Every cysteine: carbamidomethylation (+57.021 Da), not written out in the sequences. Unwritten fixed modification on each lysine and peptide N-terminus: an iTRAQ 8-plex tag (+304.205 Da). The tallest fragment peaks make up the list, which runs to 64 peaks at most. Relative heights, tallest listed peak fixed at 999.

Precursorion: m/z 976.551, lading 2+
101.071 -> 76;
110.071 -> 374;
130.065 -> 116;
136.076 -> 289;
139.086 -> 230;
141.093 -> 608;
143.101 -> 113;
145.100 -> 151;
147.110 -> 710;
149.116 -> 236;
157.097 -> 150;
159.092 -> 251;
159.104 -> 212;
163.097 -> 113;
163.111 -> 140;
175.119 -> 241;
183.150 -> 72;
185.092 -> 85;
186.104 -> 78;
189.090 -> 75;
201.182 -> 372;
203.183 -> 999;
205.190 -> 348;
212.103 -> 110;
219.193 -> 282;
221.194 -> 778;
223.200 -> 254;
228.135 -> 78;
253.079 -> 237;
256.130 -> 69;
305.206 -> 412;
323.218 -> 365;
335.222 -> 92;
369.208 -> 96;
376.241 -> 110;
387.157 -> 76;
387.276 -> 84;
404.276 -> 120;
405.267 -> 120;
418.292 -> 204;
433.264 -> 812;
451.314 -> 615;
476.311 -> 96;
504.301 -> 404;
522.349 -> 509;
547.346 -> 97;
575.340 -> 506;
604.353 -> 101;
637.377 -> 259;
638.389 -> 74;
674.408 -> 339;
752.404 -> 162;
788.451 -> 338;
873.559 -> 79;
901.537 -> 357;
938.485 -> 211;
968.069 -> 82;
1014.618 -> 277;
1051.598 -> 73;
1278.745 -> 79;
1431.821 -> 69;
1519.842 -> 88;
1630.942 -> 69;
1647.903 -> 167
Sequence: QAAVNLIWDDAK, probability 0.99
PTMs: only the fixed ones | Molecular formula: C74[13C]14H142N22[15N]2O25 | Calculated mass: 1951.0988 Da | Backbone bonds with an ion: 11 of 11 | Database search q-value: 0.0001 | Species: Penaeus vannamei | Precursor neutral mass: 1951.087 Da | Cleavage: one end was not made by the enzyme | Order taken from the database: none
Assignments:
- y1, 451.314
- y2, 522.349
- y3, 637.377
- y4, 752.404
- y5, 938.485
- y11, 1519.842
- b1, 433.264
- b2, 504.301
- b3, 575.340
- b4, 674.408
- b5, 788.451
- b6, 901.537
- b7, 1014.618
- a1, 405.267
- a2, 476.311
- a3, 547.346
- immonium Q, 101.071
- immonium W, 159.092

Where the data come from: The specimen is from Penaeus vannamei. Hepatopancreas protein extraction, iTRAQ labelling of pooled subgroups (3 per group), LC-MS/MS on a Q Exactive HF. Sample conditions: material: hepatopancreas; treatment: white spot syndrome virus infection; time: 12 h post infection. Proteins were subjected to digestion with trypsin. Data acquired on Q Exactive HF.